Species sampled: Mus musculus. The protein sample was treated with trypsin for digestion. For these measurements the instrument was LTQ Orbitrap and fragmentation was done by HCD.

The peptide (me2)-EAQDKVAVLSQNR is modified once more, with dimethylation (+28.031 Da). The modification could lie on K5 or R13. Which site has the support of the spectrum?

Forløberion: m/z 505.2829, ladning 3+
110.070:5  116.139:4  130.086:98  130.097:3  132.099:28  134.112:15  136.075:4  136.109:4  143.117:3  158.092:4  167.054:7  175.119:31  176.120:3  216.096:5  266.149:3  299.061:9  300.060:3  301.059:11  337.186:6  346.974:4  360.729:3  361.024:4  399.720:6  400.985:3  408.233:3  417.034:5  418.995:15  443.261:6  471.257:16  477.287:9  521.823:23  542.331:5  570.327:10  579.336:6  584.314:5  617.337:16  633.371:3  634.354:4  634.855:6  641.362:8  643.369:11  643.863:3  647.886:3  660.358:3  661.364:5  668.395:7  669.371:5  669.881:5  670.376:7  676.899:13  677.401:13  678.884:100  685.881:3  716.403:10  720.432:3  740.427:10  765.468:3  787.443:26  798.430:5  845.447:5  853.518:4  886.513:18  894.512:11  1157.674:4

Ion(s) y1 at 175.119, y7 at 787.443 and y8 at 886.513: match for K5, no match for R13. K5 is the site: (me2)-EAQDK(me2)VAVLSQNR.

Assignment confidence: fairly high
Marked peaks: 130.086 (a1), 158.092 (y1-NH3), 175.119 (y1), 176.120 (y1 isotope), 216.096 (internal SQ), 399.720 (b7 2+), 471.257 (internal AQDK(me2)), 521.823 (y9 2+), 570.327 (y10-H2O 2+), 579.336 (y10 2+), 617.337 (y5), 634.354 (y11-H2O 2+), 634.855 (y11-NH3 2+), 643.369 (y11 2+), 661.364 (b12-H2O 2+), 669.881 (y12-H2O 2+), 670.376 (y12-H2O 2+ isotope), 678.884 (y12 2+), 716.403 (y6), 787.443 (y7), 798.430 (b7), 886.513 (y8), 1157.674 (y10)